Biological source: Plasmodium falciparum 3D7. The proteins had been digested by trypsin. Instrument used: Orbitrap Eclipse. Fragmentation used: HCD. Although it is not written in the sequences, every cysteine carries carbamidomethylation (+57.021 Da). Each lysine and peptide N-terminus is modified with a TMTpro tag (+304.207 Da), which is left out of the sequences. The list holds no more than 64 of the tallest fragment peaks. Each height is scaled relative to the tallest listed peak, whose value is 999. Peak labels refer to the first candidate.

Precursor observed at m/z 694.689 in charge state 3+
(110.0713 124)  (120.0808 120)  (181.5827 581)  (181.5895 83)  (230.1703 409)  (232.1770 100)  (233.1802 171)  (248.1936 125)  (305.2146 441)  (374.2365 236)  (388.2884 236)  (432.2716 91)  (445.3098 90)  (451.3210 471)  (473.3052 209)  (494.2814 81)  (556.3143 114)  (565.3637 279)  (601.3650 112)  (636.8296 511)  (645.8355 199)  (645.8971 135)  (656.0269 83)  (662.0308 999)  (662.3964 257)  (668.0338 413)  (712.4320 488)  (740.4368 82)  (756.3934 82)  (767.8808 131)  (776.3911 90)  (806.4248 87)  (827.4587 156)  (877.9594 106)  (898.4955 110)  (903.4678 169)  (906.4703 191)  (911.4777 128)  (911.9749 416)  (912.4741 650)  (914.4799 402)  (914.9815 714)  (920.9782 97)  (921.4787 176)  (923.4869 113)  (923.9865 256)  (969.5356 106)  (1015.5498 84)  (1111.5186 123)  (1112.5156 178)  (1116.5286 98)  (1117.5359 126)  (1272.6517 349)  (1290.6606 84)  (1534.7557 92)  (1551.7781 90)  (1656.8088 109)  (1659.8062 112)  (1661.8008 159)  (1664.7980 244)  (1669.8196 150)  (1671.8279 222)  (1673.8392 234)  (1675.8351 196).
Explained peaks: 451.32: y(1) | 565.36: y(2) | 712.43: y(3) | 827.46: y(4) | 898.50: y(5) | 969.54: y(6) | 756.39: y(10)^2 | 473.31: b(2)-98 | 601.37: b(3)-98 | 1015.55: b(6)-98 | 1272.65: b(9)-98 | 636.83: b(9)-98^2 | 662.03: precursor-98^3 | 120.08: imm. F | 305.21: whole tag
Match: S[Phospho]VQREEAADFNK (near certain)
Calculated monoisotopic mass: 2081.0440 Da
Cleavages seen: 7 of 11
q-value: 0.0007
From protein: AP-4 complex subunit epsilon, putative (PF3D7_0904100, Q8I3A8)
Measured neutral mass: 2081.045 Da
Order not fixed by the main ion series: S1-V2, Q3-E6